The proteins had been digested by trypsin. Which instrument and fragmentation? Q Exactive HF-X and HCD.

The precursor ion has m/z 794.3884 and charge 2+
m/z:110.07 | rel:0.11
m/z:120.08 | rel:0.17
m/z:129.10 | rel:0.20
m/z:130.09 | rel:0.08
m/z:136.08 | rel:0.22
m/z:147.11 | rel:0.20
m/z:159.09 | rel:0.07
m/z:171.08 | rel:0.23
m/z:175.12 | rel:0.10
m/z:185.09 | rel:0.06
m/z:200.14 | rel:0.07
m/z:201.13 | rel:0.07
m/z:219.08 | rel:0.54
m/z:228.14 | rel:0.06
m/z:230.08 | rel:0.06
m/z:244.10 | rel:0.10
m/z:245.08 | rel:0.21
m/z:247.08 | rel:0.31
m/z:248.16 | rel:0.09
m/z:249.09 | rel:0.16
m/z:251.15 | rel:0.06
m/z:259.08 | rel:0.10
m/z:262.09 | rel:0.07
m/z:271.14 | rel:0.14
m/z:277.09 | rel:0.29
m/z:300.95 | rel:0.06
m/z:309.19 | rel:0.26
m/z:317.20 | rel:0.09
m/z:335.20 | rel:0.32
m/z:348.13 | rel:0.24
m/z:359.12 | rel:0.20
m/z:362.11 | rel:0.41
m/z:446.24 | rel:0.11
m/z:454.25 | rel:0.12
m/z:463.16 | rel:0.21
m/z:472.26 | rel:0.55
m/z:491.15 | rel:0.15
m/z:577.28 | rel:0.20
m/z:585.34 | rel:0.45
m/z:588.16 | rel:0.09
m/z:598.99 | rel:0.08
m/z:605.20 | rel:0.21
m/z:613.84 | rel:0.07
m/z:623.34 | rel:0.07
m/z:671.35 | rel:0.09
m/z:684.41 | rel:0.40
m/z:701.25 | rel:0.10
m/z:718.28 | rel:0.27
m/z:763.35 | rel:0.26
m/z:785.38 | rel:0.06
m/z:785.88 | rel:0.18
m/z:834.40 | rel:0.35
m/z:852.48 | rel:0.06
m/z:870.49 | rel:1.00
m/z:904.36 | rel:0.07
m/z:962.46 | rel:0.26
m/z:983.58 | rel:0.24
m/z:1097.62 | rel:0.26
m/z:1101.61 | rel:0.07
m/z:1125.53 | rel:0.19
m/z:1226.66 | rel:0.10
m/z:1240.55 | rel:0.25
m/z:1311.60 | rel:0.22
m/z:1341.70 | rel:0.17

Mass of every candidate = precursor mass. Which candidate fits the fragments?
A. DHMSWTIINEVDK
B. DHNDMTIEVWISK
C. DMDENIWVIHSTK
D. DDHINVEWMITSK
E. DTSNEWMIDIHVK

C, sequence DMDENIWVIHSTK. Match counts for b and y ions: 1 for A, 1 for B, 19 for C, 2 for D and 1 for E.

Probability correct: 0.99
Fragment ions: y1 +K (147.11); y2 +T (248.16); y3 +S (335.20); y4 +H (472.26); y5 +I (585.34); y6 +V (684.41); y7 +W (870.49); y8 +I (983.58); y9 +N (1097.62); y10 +E (1226.66); y10^2+ (613.84); y11 +D (1341.70); y11^2+ (671.35); b2 +DM (247.08); b3 +D (362.11); b4 +E (491.15); b5 +N (605.20); b6 +I (718.28); b7 +W (904.36); y1-H2O (129.10); y1-NH3 (130.09); y4-H2O (454.25); y7-H2O (852.48); b5-NH3 (588.16); b6-NH3 (701.25); a2 (219.08); a4 (463.16); prec-H2O^2+ (785.38); prec-NH3^2+ (785.88); int(NI-CO) (200.14); int(NI) (228.14); int(EN) (244.10); int(DE) (245.08); int(IH) (251.15); int(DEN) (359.12); Imm-H (110.07); Imm-W (159.09)